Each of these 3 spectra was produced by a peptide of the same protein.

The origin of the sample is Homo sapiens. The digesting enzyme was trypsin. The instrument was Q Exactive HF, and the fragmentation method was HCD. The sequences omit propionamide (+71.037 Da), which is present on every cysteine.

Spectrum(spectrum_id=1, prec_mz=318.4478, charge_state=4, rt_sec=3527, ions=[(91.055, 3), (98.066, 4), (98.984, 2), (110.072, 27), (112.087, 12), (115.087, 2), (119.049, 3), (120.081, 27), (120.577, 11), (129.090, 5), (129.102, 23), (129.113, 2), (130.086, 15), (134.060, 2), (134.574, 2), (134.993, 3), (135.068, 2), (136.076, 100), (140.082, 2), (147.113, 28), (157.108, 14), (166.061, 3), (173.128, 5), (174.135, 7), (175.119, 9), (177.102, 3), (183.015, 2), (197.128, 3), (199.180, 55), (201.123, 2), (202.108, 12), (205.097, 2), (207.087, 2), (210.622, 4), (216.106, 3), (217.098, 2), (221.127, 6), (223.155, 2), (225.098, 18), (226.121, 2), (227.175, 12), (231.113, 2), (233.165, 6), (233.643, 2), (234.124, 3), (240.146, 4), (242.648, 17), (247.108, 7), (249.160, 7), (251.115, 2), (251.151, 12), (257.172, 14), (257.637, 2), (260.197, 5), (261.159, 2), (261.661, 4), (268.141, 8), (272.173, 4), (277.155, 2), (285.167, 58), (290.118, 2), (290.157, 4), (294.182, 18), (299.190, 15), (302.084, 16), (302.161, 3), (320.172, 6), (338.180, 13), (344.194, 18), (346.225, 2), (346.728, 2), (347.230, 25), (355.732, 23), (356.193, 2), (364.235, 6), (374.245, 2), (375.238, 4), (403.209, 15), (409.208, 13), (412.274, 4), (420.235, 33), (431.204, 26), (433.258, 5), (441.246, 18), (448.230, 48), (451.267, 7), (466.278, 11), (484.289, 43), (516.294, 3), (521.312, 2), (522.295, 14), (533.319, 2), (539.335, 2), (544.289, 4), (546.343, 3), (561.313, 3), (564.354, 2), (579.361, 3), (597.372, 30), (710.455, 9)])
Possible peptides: {"RQYLLLHSLK": "99%"}
Explained peaks: 147.113: y1 | 260.197: y2 | 347.230: y3 | 484.289: y4 | 242.648: y4(2+) | 597.372: y5 | 299.190: y5(2+) | 710.455: y6 | 355.732: y6(2+) | 412.274: y7(2+) | 285.167: b2 | 448.230: b3 | 561.313: b4 | 129.102: y1-H2O | 130.086: y1-NH3 | 466.278: y4-H2O | 233.643: y4-H2O(2+) | 579.361: y5-H2O | 346.728: y6-H2O(2+) | 268.141: b2-NH3 | 134.574: b2-NH3(2+) | 431.204: b3-NH3 | 216.106: b3-NH3(2+) | 544.289: b4-NH3 | 129.113: a1 | 257.172: a2 | 420.235: a3 | 533.319: a4 | 173.128: SL-CO internal | 199.180: LL-CO internal | 201.123: SL internal | 207.087: HS-H2O internal | 223.155: LH-CO internal | 225.098: HS internal | 227.175: LL internal | 249.160: YL-CO internal | 251.151: LH internal | 277.155: YL internal | 320.172: LHS-H2O internal | 338.180: LHS internal | 364.235: LLH internal | 451.267: LLHS internal | 110.072: immonium H | 112.087: immonium R-NH3 | 136.076: immonium Y

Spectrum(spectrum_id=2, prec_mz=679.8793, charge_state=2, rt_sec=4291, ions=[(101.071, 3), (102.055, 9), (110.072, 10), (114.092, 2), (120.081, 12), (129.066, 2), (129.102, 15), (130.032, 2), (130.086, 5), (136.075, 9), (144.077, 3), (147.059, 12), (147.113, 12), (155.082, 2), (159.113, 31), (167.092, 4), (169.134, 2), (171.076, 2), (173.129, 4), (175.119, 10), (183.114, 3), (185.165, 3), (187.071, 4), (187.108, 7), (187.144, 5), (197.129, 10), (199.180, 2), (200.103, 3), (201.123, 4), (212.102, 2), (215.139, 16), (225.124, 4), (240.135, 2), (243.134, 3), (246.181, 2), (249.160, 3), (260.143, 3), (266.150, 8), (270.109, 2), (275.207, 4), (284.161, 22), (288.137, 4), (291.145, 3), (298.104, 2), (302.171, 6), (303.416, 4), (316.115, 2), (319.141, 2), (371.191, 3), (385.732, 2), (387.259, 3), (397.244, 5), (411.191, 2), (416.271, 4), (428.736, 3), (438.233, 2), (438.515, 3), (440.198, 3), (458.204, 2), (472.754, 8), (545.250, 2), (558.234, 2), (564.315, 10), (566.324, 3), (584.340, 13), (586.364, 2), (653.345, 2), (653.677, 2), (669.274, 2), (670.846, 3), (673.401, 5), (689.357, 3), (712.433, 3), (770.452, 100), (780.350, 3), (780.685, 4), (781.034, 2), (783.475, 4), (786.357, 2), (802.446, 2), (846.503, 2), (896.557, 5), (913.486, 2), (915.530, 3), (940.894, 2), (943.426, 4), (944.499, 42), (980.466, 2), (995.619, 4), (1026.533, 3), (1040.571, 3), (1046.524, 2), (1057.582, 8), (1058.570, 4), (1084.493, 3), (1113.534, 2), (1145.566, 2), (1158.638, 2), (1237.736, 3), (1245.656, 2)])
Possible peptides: {"LSTLCPSAVLQR": "99%"}
Explained peaks: 175.119: y1 | 586.364: y5 | 673.401: y6 | 770.452: y7 | 385.732: y7(2+) | 944.499: y8 | 472.754: y8(2+) | 1057.582: y9 | 1158.638: y10 | 1245.656: y11 | 201.123: b2 | 302.171: b3 | 183.114: b2-H2O | 284.161: b3-H2O | 397.244: b4-H2O | 173.129: a2 | 101.071: immonium Q

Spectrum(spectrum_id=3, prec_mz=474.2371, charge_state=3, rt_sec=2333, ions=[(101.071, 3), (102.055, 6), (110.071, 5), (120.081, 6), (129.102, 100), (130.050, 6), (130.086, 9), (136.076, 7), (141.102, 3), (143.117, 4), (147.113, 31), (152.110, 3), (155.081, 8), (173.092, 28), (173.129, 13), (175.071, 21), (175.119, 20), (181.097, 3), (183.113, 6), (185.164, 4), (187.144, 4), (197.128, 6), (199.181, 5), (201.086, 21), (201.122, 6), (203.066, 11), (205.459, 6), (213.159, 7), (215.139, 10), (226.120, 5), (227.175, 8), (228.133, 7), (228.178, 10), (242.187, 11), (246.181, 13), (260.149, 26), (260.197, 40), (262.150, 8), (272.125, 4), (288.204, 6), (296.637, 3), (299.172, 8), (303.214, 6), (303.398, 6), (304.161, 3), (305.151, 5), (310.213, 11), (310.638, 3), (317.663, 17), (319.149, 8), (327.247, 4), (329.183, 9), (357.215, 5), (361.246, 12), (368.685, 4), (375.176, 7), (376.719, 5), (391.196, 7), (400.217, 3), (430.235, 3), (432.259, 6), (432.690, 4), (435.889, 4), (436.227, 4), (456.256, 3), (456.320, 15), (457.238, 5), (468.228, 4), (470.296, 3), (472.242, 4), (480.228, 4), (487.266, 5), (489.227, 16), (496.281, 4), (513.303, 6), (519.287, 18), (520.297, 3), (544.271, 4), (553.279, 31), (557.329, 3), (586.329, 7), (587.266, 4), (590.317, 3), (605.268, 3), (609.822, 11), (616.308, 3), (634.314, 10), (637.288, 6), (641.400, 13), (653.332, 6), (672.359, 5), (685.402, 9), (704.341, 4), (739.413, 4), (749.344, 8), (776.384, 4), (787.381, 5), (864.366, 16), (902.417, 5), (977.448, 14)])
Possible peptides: {"DSIKLDDDSERK": "99%"}
Explained peaks: 147.113: y1 | 303.214: y2 | 152.110: y2(2+) | 432.259: y3 | 519.287: y4 | 260.149: y4(2+) | 634.314: y5 | 317.663: y5(2+) | 749.344: y6 | 375.176: y6(2+) | 864.366: y7 | 432.690: y7(2+) | 977.448: y8 | 489.227: y8(2+) | 553.279: y9(2+) | 609.822: y10(2+) | 653.332: y11(2+) | 203.066: b2 | 557.329: b5 | 672.359: b6 | 787.381: b7 | 902.417: b8 | 129.102: y1-H2O | 130.086: y1-NH3 | 616.308: y5-H2O | 480.228: y8-H2O(2+) | 544.271: y9-H2O(2+) | 175.071: a2 | 468.228: precursor-H2O(3+) | 357.215: KLD internal | 470.296: IKLD internal | 472.242: KLDD internal | 102.055: immonium E

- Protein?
  Cullin-associated NEDD8-dissociated protein 1 (CAND1, Q86VP6).

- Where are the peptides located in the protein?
  DSIKLDDDSERK (37-48), RQYLLLHSLK (905-914), LSTLCPSAVLQR (1130-1141).

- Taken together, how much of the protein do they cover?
  34 of 1230 residues, which is 3%.